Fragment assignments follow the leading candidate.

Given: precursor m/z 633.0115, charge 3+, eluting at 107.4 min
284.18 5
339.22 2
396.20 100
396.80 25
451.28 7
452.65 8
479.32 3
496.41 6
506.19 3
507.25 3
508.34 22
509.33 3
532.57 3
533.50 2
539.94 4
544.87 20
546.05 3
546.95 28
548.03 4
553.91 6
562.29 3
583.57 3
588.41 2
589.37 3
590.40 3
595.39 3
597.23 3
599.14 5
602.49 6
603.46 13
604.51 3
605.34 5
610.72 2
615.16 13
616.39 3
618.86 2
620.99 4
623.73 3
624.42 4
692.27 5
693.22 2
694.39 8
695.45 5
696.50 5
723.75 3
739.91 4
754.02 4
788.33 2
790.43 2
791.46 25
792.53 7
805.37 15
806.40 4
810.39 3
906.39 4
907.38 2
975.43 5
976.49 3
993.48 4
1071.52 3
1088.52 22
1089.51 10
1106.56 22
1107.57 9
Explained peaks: y4++ 396.20 | y1 451.28 | y6++ 496.41 | b4 506.19 | y2 508.34 | y2 M+1 509.33 | b9-H2O++ 544.87 | y7++ 546.95 | y8++ 603.46 | b5 692.27 | b5 M+1 693.22 | y3 694.39 | y9++ 696.50 | y10++ 754.02 | y4 791.46 | y4 M+1 792.53 | b6 805.37 | b6 M+1 806.40 | b7 906.39 | b7 M+1 907.38 | b8-H2O 975.43 | b8-H2O M+1 976.49 | b8 993.48 | b9-H2O 1088.52 | b9-H2O M+1 1089.51 | b9 1106.56 | b9 M+1 1107.57
Putative peptide: NYLDWLTSIPWGK[TMTpro] (firm)
Molecular formula: C85[13C]7H134N18[15N]2O23
Theoretical neutral mass: 1896.0106 Da
Matched intensity: 69%
Bond coverage: 10 of 12
Species: Homo sapiens

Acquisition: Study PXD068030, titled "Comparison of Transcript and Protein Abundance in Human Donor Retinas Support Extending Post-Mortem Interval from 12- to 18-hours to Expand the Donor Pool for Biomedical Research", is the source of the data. The sample was sourced from Homo sapiens. Conditions of this sample: material: retina (macular punch inferior to fovea); mixed in multiplex: post-mortem interval 12 h and 18 h, 7 donors; fraction: high pH fraction 35% acetonitrile. The digestion used trypsin. Peptides were fragmented with CID and the spectra were recorded on Orbitrap Eclipse. Fragment tolerance: 0.5 m/z.